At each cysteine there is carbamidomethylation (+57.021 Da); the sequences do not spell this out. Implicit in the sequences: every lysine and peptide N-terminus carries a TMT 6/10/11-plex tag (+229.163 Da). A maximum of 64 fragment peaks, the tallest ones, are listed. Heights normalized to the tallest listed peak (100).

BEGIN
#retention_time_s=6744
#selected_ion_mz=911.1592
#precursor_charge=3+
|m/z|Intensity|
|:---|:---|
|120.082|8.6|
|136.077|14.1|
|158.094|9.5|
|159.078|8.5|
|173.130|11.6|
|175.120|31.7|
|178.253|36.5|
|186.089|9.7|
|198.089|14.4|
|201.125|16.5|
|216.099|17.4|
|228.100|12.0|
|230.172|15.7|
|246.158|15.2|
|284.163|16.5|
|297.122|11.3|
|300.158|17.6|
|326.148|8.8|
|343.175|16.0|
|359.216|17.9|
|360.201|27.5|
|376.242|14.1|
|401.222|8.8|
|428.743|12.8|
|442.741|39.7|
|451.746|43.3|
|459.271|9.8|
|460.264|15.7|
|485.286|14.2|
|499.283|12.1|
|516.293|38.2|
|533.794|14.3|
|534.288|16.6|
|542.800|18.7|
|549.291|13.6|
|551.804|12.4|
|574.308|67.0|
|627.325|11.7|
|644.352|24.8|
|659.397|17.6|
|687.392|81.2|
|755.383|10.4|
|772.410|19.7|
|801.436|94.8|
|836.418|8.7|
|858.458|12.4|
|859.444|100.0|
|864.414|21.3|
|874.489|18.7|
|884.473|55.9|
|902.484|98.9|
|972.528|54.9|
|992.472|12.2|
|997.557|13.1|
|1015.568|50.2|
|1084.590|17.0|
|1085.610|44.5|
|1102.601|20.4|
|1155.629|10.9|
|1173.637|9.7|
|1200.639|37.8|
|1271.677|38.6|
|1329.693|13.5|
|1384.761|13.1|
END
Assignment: ETNLNTISASSLADLISQQGVNAR, 99%
Mods: only the fixed ones
Chemical formula: C111[13C]4H196N33[15N]O42
Calculated mass: 2730.4351 Da
Mass error: +7.6 ppm
Bond coverage: 22 of 23
Protein match: UDP-N-acetylmuramate--L-alanine ligase (murC, Q24ZG1)
Position in protein: 387-410
Taxon: Desulfitobacterium hafniense
Precursor neutral mass: 2730.456 Da
Order not shown by the fragments: none
Fragment matches: 859.444 = y8 | 902.484 = b6 | 801.436 = b5 | 687.392 = b4 | 574.308 = b3 | 884.473 = b6-H2O | 972.528 = y9 | 1015.568 = b7 | 1085.610 = y10 | 1271.677 = y12 | 516.293 = y5 | 1200.639 = y11 | 175.120 = y1 | 360.201 = y3 | 644.352 = y6 | 1102.601 = b8 | 772.410 = y7 | 874.489 = a6 | 359.216 = b1 | 300.158 = int LAD | 659.397 = a4 | 216.099 = int TN | 1084.590 = b8-H2O | 201.125 = int IS | 343.175 = y3-NH3 | 460.264 = b2 | 230.172 = tag ion | 246.158 = y2 | 198.089 = int TN-H2O | 1329.693 = b11-H2O | 997.557 = b7-H2O | 1384.761 = y13 | 627.325 = y6-NH3 | 173.130 = int IS-CO | 1155.629 = b9-H2O | 755.383 = y7-NH3 | 459.271 = y4 | 1173.637 = b9 | 186.089 = int QG | 158.094 = y1-NH3 | 159.078 = int SA

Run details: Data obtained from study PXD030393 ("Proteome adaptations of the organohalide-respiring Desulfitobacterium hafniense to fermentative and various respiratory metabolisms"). Organism(s): Desulfitobacterium hafniense DCB-2. The digest was prepared with trypsin. MS/MS on Orbitrap Fusion Lumos, fragmentation by HCD.